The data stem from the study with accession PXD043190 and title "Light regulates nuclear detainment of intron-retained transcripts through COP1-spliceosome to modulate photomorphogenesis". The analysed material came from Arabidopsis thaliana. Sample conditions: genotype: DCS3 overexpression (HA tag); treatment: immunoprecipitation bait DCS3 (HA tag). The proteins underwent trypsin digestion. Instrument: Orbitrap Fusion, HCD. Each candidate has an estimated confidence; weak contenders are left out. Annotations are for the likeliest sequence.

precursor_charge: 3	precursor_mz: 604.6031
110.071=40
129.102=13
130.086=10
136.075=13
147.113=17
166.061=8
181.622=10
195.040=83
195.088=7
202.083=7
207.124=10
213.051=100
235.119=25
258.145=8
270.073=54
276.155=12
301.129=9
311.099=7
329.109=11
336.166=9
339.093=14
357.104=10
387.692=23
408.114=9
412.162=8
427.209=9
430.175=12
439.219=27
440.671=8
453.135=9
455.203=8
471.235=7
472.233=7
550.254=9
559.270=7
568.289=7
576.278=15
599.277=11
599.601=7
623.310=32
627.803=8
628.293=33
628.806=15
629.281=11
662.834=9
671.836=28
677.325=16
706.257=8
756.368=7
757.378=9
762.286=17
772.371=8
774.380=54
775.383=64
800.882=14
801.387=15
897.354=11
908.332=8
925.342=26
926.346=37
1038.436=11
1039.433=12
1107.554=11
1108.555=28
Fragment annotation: b2 213.051, b2-H2O 195.040, b3 270.073, y6 774.380, imm(H) 110.071, y3 439.219, b9 925.342, internal-PH 235.119, y6++ 387.692, y1 147.113, b8 762.286, y5 677.325, y4 576.278, b4-H2O 339.093, imm(Y) 136.075, y1-H2O 129.102, b10 M+1 1039.433, internal-HYE 430.175, y2 276.155, a4 329.109, b10 1038.436, y9 1107.554, a9 897.354, b4 357.104, internal-PH-CO 207.124, y1-NH3 130.086, internal-PTH 336.166, internal-HY 301.129, b5-H2O 453.135, y2-H2O 258.145, internal-HYE-H2O 412.162, internal-PHGY 455.203, internal-HGYL 471.235, internal-PHGYL 568.289, internal-SN 202.083, y6-H2O 756.368, internal-HG 195.088
ID: DN(-nh3)GSNPHGYLPTHYEK
Estimated confidence: 0.75